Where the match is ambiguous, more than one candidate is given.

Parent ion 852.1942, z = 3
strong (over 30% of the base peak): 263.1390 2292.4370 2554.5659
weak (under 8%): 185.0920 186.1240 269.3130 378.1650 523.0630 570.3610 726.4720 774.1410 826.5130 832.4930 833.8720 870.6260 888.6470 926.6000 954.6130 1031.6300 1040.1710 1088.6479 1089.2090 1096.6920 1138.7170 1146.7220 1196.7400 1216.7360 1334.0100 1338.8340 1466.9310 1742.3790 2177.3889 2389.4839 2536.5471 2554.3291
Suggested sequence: AVGKNKRLTKGGKKGAKKKVVDPF
Estimated probability: 90%
Lower-ranked matches: n/a
PTMs: none | Elemental formula: C115H204N36O29 | Monoisotopic mass: 2553.5595 Da | Error: +0.5 ppm | Share of listed intensity explained: 87% | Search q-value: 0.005 | Protein's organism: Homo sapiens | Neutral mass: 2553.561 Da | Residues the ladder does not order: A1-K10, G11-K13, A16-K17, K18-V21
Fragment matches: 2554.5659 is precursor, 2292.4370 is b(22), 263.1390 is y(2), 378.1650 is y(3), 1466.9310 is b(14), 1338.8340 is b(13), 1088.6479 is y(10), 2389.4839 is b(23), 1216.7360 is y(11), 1089.2090 is b(21)++, 832.4930 is y(7), 1146.7220 is b(22)++, 1096.6920 is b(10), 186.1240 is internal GK, 1031.6300 is y(9)

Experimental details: Material from Homo sapiens was analysed. The sample: material: leukemic blasts; clinical group: acute myeloid leukemia; extract: MHC class I peptides. Measurement was carried out with no protease digestion. Measured on Q Exactive HF.